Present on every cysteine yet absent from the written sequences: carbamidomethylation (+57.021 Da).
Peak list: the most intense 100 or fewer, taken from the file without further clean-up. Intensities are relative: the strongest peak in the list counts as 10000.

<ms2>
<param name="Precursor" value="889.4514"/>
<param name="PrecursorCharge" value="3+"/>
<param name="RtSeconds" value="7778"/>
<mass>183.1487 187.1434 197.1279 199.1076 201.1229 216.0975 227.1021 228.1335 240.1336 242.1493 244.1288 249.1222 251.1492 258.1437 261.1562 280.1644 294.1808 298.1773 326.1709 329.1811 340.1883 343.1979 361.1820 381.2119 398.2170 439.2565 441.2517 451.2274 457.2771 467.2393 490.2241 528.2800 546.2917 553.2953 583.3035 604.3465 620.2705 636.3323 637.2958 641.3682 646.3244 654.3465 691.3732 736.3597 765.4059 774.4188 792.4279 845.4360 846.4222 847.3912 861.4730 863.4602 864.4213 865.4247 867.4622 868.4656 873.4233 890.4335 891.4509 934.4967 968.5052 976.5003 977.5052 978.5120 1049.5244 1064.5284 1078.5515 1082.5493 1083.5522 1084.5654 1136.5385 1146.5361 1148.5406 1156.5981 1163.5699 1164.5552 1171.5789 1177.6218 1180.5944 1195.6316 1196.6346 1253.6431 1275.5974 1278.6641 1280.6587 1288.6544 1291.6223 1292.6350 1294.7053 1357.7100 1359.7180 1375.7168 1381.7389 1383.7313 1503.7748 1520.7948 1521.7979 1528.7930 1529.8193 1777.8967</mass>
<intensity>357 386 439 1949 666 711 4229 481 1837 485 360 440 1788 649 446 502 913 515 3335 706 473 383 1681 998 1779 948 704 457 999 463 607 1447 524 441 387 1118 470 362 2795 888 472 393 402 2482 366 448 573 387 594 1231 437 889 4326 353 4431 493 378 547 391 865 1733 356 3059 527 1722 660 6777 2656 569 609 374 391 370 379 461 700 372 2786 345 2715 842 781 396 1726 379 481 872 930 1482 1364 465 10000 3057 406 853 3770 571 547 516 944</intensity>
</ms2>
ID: KSQIFSTAADNQPTVTIQVFEGER
Confidence in the match: near certain, 99%
Mods: none; Formula: C116H184N32O40; Explained intensity: 50%; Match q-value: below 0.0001; Organism: Schistosoma mansoni; Order not fixed by the main ion series: K1-I4, G22-R24
Ion assignments:
b2-NH3	199.1076
TV internal	201.1229
SQ internal	216.0975
QV internal	228.1335
QI internal	242.1493
TAA internal	244.1288
PTV-H2O internal	280.1644
PTV internal	298.1773
SQI internal	329.1811
TIQ internal	343.1979
y3	361.1820
b4	457.2771
y4	490.2241
b5	604.3465
y5-NH3	620.2705
y5	637.2958
b12^2	646.3244
b6	691.3732
y6	736.3597
b7-H2O	774.4188
b7	792.4279
b16^2	845.4360
b8-NH3	846.4222
y7-NH3	847.3912
b8	863.4602
y7	864.4213
y7 M+1	865.4247
b9	934.4967
y8	977.5052
y8 M+1	978.5120
b10	1049.5244
y9	1078.5515
b11-NH3	1146.5361
b11	1163.5699
y10	1177.6218
y11	1278.6641
b12	1291.6223
b12 M+1	1292.6350
y12-H2O	1357.7100
y12	1375.7168
y13	1503.7748

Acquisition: Species: Schistosoma mansoni. Recorded for this sample: material: male head; time: adult, 45 days after mouse infection; sex: male. Proteolytic enzyme: trypsin.